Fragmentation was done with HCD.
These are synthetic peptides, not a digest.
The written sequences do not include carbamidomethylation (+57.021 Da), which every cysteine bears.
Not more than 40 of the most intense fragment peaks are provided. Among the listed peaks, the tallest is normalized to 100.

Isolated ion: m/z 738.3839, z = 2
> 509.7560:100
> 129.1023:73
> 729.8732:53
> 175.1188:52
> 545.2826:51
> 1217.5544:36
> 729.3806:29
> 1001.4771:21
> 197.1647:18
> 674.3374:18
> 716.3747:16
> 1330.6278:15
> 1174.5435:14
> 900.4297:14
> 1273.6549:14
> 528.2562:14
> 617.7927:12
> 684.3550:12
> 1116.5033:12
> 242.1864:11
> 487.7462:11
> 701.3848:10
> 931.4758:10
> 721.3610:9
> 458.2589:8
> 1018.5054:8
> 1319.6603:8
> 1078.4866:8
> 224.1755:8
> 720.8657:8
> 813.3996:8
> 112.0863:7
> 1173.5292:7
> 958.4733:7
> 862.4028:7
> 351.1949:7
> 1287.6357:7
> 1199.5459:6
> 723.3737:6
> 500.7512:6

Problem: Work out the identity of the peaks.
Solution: 175.1188 [y1+ +R] | 545.2826 [y4+ +PSW] | 701.3848 [y5+ +R] | 1018.5054 [y8+ +TSE] | 509.7560 [y8++] | 617.7927 [y10++ +TD] | 674.3374 [y11++ +L] | 242.1864 [b2+ +KL] | 458.2589 [b4+ +TD] | 931.4758 [b8+] | 528.2562 [y4-NH3+] | 684.3550 [y5-NH3+] | 813.3996 [y6-NH3+] | 900.4297 [y7-NH3+] | 1001.4771 [y8-NH3+] | 500.7512 [y8-H2O++] | 1116.5033 [y9-NH3+] | 1217.5544 [y10-NH3+] | 1330.6278 [y11-NH3+] | 224.1755 [b2-H2O+] | 729.3806 [prec-H2O++] | 729.8732 [prec-NH3++] | 112.0863 [Imm-R-NH3]

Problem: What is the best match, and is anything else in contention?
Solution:
#1 KLTDTSERPSWR	99%

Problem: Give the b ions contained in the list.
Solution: b2, b4 and b8.

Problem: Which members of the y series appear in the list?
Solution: y1, y4, y5, y8, y10 and y11.

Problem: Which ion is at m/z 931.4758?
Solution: The ion at m/z 931.4758 is b8+, corresponding to the first 8 residues (KLTDTSER), charge 1+.

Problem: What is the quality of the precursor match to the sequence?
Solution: m/z (calc) = 738.3837; error = +0.3 ppm.